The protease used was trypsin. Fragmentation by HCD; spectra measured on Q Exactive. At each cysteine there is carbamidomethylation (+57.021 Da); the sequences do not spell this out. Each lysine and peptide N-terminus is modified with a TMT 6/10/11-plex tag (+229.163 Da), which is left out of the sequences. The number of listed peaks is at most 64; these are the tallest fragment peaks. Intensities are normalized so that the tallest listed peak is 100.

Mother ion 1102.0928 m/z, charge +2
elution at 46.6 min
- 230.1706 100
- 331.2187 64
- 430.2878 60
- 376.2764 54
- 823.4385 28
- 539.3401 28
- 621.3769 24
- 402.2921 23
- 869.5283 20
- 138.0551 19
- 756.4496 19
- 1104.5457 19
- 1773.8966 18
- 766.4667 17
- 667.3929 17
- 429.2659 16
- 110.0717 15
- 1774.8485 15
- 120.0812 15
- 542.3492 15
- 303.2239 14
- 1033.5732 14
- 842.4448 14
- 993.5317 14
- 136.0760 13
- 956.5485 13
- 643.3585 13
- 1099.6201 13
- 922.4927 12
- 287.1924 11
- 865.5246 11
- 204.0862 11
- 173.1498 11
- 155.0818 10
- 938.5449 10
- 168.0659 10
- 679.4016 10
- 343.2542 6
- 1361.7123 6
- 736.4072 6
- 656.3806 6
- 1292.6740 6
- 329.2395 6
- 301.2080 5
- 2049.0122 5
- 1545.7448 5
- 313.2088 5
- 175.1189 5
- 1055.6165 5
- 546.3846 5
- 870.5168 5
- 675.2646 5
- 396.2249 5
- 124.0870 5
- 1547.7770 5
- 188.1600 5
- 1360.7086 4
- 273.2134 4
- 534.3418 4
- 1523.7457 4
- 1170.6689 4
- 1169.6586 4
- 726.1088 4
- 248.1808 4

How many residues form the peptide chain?
Residue count: 15.

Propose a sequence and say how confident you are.
- TVPEGEFDSFVVQYK (0.99)

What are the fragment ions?
376.2764  y1
539.3401  y2
667.3929  y3
766.4667  y4
865.5246  y5
1099.6201  y7
1361.7123  y9
1547.7770  y11
1773.8966  y13
331.2187  b1
430.2878  b2
656.3806  b4
842.4448  b6
1104.5457  b8
303.2239  a1
402.2921  a2
675.2646  internal PEGEFD
120.0812  F immonium
136.0760  Y immonium
230.1706  tag ion

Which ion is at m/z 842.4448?
At m/z 842.4448 the ion is b6, which denotes the first 6 residues (TVPEGE), charge 1+.

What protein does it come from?
Tenascin-X (TNXB, P22105), residues 1598 to 1612.